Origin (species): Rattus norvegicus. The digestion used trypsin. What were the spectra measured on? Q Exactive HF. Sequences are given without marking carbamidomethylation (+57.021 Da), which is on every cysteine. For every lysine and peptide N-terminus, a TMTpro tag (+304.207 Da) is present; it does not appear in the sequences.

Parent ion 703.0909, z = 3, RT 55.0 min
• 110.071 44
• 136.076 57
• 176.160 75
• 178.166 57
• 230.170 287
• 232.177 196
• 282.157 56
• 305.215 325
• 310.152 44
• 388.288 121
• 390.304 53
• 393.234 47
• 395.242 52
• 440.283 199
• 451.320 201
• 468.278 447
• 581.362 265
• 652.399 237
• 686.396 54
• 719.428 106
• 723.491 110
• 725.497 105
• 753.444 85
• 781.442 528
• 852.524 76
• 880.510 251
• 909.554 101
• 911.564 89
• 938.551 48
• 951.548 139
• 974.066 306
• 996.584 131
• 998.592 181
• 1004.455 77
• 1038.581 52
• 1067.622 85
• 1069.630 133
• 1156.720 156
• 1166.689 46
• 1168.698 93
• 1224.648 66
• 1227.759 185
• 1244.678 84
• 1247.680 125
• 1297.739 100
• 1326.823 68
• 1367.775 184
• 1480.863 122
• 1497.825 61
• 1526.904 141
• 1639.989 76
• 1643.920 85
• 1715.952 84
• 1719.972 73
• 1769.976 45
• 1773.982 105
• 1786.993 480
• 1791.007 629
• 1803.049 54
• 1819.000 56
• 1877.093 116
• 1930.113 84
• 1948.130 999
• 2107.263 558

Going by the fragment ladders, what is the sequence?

Precursor m/z 703.0909, charge 3+, neutral mass 2106.251 Da.

y ladder as read from the C-terminus, with water plus a proton (19.018) as the base:
y1 451.320: +432.302 = K(+304.21)
y ion 1156.720: +705.400 = residues not identified by this step
y ion 1227.759: +71.039 = A
y ion 1326.823: +99.064 = V
y ion 1526.904: +200.081 = a mass that would fit A + E
y ion 1639.989: +113.085 = L/I
From the last y ion to the whole peptide (MH+): 467.27 = Y with the terminal +304.21

Stepping through the b ions from the N-terminus, beginning from a proton (1.007):
b1 468.278: +467.271 = Y with the terminal +304.21
b2 581.362: +113.084 = L/I
b3 652.399: +71.037 = A
b4 781.442: +129.043 = E
b5 880.510: +99.068 = V
b6 951.548: +71.038 = A
b7 1038.581: +87.033 = S
b ion 1224.648: +186.067 = a mass that would fit W, or A + D, or E + G
Between the last b ion and the whole peptide (MH+ - H2O): 864.60 = perhaps K(+304.21) + K(+304.21)

b 1224.648 plus y 451.320 differs from the neutral mass plus two protons by 432.30 = K(+304.21)

Sequence with mass gaps: YLAEVAS[gap 186.067]KK. Any L could be I.

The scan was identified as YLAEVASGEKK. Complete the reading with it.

186.067 = GE (calculated 186.064)
Its calculated mass is 2106.251 Da, and the precursor gives 2106.251.

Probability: 99%
Annotated peaks: y1 at 451.320, y5 at 1156.720, y6 at 1227.759, y7 at 1326.823, y9 at 1526.904, y10 at 1639.989, b1 at 468.278, b2 at 581.362, b3 at 652.399, b4 at 781.442, b5 at 880.510, b6 at 951.548, b7 at 1038.581, b9 at 1224.648, y8-H2O++ at 719.428, a1 at 440.283, a4 at 753.444, prec at 2107.263, imm. Y at 136.076, intact tag at 305.215